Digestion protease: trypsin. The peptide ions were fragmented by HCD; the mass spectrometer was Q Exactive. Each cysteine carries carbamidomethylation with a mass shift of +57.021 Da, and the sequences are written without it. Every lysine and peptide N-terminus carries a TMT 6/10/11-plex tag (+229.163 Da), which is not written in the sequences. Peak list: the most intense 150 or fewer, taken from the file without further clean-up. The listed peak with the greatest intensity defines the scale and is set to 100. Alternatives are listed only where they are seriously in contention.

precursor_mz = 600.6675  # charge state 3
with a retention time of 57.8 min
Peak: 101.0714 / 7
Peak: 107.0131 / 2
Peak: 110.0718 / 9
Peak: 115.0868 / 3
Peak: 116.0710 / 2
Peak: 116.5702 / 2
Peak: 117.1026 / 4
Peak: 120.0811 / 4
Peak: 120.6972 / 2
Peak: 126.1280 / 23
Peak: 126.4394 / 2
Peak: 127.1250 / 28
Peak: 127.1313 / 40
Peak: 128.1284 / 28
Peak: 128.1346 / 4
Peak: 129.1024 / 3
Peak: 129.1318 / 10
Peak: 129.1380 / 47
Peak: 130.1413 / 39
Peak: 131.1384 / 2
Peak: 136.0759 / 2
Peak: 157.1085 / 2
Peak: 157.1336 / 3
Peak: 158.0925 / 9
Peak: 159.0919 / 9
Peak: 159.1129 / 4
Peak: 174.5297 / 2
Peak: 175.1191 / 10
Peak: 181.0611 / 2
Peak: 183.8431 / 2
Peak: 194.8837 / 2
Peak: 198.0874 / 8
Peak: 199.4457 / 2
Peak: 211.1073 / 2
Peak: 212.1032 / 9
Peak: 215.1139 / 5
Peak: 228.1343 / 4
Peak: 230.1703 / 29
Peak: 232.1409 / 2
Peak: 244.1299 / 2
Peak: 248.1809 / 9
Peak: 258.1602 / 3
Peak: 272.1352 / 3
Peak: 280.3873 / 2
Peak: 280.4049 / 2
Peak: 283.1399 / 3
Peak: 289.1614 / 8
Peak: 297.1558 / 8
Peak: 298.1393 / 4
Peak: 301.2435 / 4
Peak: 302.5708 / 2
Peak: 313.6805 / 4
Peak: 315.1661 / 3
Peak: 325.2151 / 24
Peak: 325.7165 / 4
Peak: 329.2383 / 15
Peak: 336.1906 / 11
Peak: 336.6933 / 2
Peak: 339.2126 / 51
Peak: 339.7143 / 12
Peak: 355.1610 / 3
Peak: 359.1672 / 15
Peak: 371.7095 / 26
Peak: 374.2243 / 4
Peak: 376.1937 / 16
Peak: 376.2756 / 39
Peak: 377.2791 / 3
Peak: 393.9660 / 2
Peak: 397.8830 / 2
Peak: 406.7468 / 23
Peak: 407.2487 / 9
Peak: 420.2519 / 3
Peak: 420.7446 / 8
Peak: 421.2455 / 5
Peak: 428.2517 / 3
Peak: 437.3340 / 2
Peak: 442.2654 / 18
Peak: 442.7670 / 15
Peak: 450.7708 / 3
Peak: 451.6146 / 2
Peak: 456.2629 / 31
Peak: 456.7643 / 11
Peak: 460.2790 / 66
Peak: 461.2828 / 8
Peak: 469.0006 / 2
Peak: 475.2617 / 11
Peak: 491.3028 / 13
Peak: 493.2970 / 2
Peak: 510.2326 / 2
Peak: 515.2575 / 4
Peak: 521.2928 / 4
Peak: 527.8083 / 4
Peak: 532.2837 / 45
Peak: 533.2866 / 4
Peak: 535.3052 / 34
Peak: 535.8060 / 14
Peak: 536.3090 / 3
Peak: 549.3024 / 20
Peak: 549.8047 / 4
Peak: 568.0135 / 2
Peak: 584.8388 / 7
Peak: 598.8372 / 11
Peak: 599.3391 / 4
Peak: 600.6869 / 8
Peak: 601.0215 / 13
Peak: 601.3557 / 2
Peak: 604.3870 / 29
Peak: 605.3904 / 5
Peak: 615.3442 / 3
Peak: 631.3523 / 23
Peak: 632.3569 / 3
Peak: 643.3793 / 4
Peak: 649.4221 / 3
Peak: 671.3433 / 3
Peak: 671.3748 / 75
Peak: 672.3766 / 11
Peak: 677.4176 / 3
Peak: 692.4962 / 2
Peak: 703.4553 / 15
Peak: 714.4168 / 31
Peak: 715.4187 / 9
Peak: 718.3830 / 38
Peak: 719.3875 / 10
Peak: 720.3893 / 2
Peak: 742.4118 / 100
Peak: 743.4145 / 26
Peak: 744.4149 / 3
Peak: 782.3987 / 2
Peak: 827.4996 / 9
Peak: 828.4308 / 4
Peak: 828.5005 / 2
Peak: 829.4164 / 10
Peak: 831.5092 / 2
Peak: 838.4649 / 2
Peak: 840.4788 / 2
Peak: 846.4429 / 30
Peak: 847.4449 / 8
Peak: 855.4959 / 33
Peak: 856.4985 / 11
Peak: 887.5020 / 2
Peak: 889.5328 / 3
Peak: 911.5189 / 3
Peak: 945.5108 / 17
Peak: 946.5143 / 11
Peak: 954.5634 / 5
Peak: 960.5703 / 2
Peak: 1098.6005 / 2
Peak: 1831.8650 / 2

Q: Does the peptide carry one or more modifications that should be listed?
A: None to report.

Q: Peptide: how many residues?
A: Peptide length = 16 residues.

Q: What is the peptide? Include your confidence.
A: VMPNAIVQSVGVSGGR 0.90

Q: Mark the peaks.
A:
ion	m/z
b_5	742.41
b_4	671.37
b_2	460.28
reporter ion	129.14
y_6	532.28
reporter ion	127.13
reporter ion	130.14
y_8	718.38
b_6	855.50
a_5	714.42
y_9	846.44
tag ion	230.17
reporter ion	127.13
reporter ion	128.13
b_5 M+1	743.41
reporter ion	126.13
y_7	631.35
b_2-H2O	442.27
y_10	945.51
y_4	376.19
b_1	329.24
y_4-NH3	359.17
b_4 M+1	672.38
y_5	475.26
b_6 M+1	856.50
y_10 M+1	946.51
reporter ion	129.13
y_1	175.12
y_9-NH3	829.42
y_8 M+1	719.39
a_6	827.50
internal PN	212.10
a_5 M+1	715.42
y_1-NH3	158.09
b_2 M+1	461.28
y_3	289.16
y_9 M+1	847.44
internal VQS-H2O	297.16
imm. Q	101.07
y_2-NH3	215.11
b_7	954.56
y_6-NH3	515.26
y_11-NH3++	521.29
a_1	301.24
reporter ion	128.13
y_6 M+1	533.29
internal VQ	228.13
y_9-H2O	828.43
a_4	643.38
b_5 M+2	744.41
y_7 M+1	632.36
internal PNA	283.14
internal VQS	315.17
y_3-NH3	272.14
internal IVQS	428.25
internal SVG	244.13
y_1-H2O	157.11
y_8 M+2	720.39
b_6-NH3	838.46
reporter ion	131.14
a_6 M+1	828.50
y_2	232.14